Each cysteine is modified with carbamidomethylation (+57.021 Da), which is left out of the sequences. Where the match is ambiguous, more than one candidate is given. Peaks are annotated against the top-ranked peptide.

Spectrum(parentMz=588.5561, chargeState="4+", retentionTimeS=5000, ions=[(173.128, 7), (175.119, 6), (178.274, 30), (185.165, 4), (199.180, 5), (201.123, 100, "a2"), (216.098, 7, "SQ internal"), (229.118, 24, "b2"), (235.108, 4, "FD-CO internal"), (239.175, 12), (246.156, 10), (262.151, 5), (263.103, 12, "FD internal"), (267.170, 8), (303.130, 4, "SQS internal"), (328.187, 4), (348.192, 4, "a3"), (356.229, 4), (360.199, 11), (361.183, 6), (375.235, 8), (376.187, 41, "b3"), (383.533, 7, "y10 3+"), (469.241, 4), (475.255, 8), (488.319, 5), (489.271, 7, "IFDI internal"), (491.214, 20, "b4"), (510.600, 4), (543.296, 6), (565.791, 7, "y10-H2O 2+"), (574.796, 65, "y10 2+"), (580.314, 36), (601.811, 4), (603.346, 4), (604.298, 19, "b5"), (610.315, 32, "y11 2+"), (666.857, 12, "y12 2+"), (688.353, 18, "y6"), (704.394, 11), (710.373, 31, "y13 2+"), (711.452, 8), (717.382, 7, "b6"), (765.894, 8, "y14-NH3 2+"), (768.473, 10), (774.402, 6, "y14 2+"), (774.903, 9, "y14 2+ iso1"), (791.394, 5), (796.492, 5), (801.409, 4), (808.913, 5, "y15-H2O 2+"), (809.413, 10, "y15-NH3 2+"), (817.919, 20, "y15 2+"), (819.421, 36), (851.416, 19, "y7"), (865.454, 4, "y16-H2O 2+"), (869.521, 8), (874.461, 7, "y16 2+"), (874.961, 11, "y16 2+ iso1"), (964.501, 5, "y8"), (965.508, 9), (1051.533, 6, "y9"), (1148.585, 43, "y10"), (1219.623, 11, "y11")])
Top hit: DIFDILSQSLAPSIYGHD(-h2o)HIK (leaning, 80%); or something else (doubtful, 20%)
Precursor neutral mass: 2350.195 Da

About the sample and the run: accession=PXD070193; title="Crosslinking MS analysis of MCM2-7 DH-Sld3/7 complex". Taxonomy: Saccharomyces cerevisiae. Enzymatic digestion was performed using trypsin. MS used: Orbitrap Fusion Lumos.